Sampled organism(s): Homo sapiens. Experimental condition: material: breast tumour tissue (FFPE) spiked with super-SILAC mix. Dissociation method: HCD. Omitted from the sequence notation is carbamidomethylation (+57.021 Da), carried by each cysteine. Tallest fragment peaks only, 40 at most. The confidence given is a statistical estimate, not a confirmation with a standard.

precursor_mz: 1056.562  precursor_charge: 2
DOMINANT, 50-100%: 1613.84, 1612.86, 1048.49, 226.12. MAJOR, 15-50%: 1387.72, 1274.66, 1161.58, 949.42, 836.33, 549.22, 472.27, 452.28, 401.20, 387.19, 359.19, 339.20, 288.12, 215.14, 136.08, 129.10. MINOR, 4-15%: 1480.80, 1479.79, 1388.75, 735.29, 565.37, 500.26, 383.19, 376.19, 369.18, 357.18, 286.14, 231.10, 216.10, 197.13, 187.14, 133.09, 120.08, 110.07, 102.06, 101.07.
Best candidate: ITEGVPQLLIVLTADRSGDD (99%)
Modified residues: none
Formula: C91H154N24O33
Monoisotopic mass: 2111.1110 Da
Intensity explained: 74%
Protein match: Collagen alpha-3(VI) chain (COL6A3, P12111)
Protein positions: 1128-1147
Measured neutral mass: 2111.109 Da
Order not shown by the fragments: I1-T2, E3-G4, P6-Q7, A14-D15, R16-D20
Fragment annotation: 101.07 is Q immonium | 102.06 is E immonium | 187.14 is a2 | 197.13 is b2-H2O | 215.14 is b2 | 226.12 is int. PQ | 231.10 is int. TE | 286.14 is int. EGV | 288.12 is int. TEG | 339.20 is int. PQL | 383.19 is b4-H2O | 387.19 is int. TEGV | 401.20 is b4 | 452.28 is int. PQLL | 472.27 is a5 | 500.26 is b5 | 549.22 is y5 | 565.37 is int. PQLLI | 735.29 is y7 | 836.33 is y8 | 949.42 is y9 | 1048.49 is y10 | 1161.58 is y11 | 1274.66 is y12 | 1387.72 is y13 | 1612.86 is y15